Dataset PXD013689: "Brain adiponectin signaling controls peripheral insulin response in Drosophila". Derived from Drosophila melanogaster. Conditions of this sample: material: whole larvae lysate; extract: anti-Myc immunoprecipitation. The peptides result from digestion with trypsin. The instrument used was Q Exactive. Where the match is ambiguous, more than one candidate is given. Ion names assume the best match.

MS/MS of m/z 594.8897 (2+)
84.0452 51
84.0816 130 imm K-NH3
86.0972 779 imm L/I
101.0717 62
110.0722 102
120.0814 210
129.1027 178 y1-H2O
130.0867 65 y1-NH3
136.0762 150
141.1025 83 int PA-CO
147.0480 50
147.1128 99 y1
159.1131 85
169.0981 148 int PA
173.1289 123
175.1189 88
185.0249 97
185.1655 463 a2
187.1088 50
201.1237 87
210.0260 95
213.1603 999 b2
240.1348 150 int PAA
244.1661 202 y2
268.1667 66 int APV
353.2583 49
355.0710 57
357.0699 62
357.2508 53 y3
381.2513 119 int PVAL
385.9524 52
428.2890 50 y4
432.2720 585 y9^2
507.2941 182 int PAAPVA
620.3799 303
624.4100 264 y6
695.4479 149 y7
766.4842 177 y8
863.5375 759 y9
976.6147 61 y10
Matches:
  VLLPAAPVALPK (99%)
Chemical formula: C58H101N13O13 | Precursor error: +0.6 ppm | Matched intensity: 76% | Bond coverage: 9 of 11 | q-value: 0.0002 | Order not shown by the fragments: V1-L2, P7-V8